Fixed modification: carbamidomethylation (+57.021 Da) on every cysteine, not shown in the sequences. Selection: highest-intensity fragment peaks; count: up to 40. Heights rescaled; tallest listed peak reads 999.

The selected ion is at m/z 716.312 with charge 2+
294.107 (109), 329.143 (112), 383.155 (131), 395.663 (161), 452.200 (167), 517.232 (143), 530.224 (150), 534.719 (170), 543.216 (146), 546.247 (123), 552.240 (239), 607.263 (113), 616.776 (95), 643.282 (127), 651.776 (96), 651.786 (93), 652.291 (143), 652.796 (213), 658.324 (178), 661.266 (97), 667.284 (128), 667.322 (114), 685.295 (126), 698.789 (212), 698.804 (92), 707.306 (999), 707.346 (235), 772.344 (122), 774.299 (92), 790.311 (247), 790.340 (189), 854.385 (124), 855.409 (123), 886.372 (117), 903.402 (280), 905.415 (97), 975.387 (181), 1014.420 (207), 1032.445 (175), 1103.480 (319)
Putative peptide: EAQAELEDY(+79.97)RK (high, 99%)
PTMs: phosphorylation on Y9; Calculated mass: 1430.6079 Da; Intensity explained: 60%; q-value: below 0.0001; From protein: Ankycorbin (RAI14, Q9P0K7); Location: 654-664; Species: Homo sapiens; Measured neutral mass: 1430.609 Da; Order not fixed by the main ion series: A2-Q3, Y9-K11
Annotated peaks:
| m/z | ion |
|---|---|
| 546.247 | y3 |
| 661.266 | y4 |
| 790.311 | y5 |
| 395.663 | y5^2+ |
| 903.402 | y6 |
| 452.200 | y6^2+ |
| 1032.445 | y7 |
| 1103.480 | y8 |
| 552.240 | y8^2+ |
| 651.786 | y10^2+ |
| 329.143 | b3 |
| 886.372 | b8 |
| 1014.420 | y7-H2O |
| 607.263 | y9-H2O^2+ |
| 643.282 | y10-NH3^2+ |
| 383.155 | b4-NH3 |
| 667.322 | precursor-H3PO4^2+ |
| 707.306 | precursor-H2O^2+ |
| 652.291 | y10^2+ 13C |
| 652.796 | y10^2+ 13C2 |

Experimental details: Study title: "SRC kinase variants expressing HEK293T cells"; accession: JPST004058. The analysed material came from Homo sapiens. The sample: strain: HEK293T; material: cell lysate; extract: TiO2 phosphopeptide enrichment. For digestion, trypsin was used.